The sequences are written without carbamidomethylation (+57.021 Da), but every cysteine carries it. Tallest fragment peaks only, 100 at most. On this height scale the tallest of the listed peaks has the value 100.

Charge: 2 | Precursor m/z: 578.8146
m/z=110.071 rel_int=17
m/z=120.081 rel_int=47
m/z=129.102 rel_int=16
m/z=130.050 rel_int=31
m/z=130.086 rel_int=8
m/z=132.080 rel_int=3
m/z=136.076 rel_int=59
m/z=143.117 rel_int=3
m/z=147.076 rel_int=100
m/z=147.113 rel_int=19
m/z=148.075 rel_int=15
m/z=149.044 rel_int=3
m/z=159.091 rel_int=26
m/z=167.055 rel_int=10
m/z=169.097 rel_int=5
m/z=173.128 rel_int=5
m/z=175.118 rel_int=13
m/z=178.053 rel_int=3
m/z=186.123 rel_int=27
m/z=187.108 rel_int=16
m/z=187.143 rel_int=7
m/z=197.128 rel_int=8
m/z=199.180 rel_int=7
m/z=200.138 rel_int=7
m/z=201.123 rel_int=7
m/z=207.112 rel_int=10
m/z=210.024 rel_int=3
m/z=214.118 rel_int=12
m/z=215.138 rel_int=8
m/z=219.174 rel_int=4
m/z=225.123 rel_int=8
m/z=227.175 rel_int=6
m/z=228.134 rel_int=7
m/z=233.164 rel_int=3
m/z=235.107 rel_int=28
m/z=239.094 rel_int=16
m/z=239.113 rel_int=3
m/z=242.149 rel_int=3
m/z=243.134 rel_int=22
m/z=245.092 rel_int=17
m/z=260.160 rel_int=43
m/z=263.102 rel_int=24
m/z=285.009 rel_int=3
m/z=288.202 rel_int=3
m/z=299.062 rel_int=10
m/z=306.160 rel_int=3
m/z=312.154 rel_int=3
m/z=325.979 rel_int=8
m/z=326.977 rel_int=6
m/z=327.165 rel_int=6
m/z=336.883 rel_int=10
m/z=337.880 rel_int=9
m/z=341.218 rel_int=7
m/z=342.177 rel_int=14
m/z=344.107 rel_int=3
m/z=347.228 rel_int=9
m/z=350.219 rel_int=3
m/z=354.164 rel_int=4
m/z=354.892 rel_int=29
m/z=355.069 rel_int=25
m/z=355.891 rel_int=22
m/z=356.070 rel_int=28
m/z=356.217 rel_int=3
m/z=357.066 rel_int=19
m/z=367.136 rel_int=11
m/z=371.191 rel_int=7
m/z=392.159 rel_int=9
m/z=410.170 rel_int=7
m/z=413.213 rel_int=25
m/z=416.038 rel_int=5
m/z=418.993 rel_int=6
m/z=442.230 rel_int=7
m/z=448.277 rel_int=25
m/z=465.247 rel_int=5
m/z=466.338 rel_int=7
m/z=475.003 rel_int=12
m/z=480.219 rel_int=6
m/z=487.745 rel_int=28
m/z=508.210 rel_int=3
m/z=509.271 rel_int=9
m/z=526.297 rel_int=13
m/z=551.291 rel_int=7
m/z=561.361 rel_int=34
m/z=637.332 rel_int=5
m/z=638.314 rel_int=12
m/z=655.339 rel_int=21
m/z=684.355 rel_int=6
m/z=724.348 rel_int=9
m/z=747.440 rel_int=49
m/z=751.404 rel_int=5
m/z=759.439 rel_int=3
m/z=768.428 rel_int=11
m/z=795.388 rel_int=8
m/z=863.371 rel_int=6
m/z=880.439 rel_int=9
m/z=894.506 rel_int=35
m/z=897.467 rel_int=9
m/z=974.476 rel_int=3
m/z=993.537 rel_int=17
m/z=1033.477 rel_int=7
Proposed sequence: NVQALEIELQ
Match probability: 99%
Modified residues: none
Calculated monoisotopic mass: 1155.6136 Da
Bond coverage: 8 of 9
Protein's organism: Homo sapiens
Neutral mass: 1155.615 Da
Order taken from the database: N1-V2
Peak identities:
mz,ion
147.076,y1
260.160,y2
130.050,y1-NH3
186.123,a2
413.213,b4
243.134,y2-NH3
655.339,b6
342.177,b3
526.297,b5
638.314,b6-NH3
214.118,b2
768.428,b7
897.467,b8
880.439,b8-NH3
509.271,b5-NH3
371.191,y3-H2O
442.230,internal QALE
751.404,b7-NH3
637.332,b6-H2O
356.217,internal LEI
242.149,y2-H2O

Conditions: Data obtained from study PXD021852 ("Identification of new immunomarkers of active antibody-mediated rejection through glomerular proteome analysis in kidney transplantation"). The sample was obtained from Homo sapiens. Sample details: material: laser-microdissected glomeruli from FFPE kidney allograft biopsy. Enzyme used for proteolysis: trypsin. Data acquired on Orbitrap Fusion Lumos.